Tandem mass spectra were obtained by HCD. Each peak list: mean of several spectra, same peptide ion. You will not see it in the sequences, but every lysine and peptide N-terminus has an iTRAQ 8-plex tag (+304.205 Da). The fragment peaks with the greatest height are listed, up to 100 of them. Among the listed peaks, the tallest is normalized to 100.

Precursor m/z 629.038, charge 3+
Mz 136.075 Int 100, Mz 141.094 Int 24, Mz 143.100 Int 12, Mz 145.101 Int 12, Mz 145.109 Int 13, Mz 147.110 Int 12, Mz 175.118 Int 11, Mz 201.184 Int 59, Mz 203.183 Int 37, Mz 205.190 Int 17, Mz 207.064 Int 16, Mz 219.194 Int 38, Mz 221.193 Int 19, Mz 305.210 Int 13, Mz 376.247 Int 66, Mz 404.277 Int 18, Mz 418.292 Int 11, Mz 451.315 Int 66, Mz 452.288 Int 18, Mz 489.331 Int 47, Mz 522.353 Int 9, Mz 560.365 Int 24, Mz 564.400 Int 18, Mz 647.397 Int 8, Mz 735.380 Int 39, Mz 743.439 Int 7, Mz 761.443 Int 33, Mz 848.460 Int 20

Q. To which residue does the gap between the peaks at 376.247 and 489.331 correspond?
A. The two peaks differ by 113.084; this matches leucine or isoleucine (L/I), residue mass 113.084.

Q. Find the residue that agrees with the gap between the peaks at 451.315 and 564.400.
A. Observed 113.085, residue mass 113.084, matched to leucine or isoleucine (L/I).

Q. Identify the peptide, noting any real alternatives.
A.
#1 AIASNIDANFLK | confident, 99%

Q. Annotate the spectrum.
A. 305.210 -> intact tag, 376.247 -> b1, 451.315 -> y1, 489.331 -> b2, 560.365 -> b3, 564.400 -> y2, 647.397 -> b4, 743.439 -> b5-H2O, 761.443 -> b5

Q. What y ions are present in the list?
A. y1 and y2.

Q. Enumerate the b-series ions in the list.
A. b1, b2, b3, b4 and b5.